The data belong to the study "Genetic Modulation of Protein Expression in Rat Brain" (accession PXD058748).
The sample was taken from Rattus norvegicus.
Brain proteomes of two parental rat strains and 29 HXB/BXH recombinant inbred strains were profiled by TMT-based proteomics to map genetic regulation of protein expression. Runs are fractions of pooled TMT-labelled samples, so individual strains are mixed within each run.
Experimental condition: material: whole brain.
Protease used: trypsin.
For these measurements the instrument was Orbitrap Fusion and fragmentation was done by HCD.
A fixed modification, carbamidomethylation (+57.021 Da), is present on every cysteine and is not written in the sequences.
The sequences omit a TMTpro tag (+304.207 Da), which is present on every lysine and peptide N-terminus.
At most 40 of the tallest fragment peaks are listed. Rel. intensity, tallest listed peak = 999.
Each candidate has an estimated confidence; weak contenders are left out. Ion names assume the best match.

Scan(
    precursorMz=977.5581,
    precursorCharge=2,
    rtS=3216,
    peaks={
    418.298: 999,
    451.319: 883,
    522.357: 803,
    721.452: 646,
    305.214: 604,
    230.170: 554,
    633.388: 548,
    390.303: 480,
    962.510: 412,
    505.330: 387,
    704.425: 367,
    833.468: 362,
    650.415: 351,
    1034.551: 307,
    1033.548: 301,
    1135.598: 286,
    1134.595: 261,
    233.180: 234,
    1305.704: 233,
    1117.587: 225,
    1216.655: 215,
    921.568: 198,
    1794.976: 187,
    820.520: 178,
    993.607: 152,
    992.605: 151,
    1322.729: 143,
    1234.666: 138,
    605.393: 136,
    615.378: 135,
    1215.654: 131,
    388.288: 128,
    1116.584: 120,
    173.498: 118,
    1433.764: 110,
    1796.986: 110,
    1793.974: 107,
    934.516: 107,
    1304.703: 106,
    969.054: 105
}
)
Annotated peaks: 451.319 (y1); 522.357 (y2); 650.415 (y3); 721.452 (y4); 820.520 (y5); 921.568 (y6); 992.605 (y7); 418.298 (b1); 505.330 (b2); 633.388 (b3); 704.425 (b4); 833.468 (b5); 962.510 (b6); 1033.548 (b7); 1134.595 (b8); 1304.703 (b10); 615.378 (b3-H2O); 1116.584 (b8-H2O); 1215.654 (b9-H2O); 390.303 (a1); 605.393 (a3); 934.516 (a6); 969.054 (p-NH3 2+); 305.214 (intact tag); 993.607 (y7 M+1); 1034.551 (b7 M+1); 1135.598 (b8 M+1)
Sequence: LSQAEEATVAQAK
Estimated confidence: 99%
Mods: only the fixed ones
Formula: C72[13C]14H146N18[15N]4O28
Theoretical neutral mass: 1953.1028 Da
Mass error: -0.6 ppm
Bond coverage: 12 of 12
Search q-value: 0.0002
Protein match: A-kinase anchor protein 5 (Akap5, P24587)
Protein positions: 350-362
Taxon: Rattus norvegicus
Order not fixed by the main ion series: none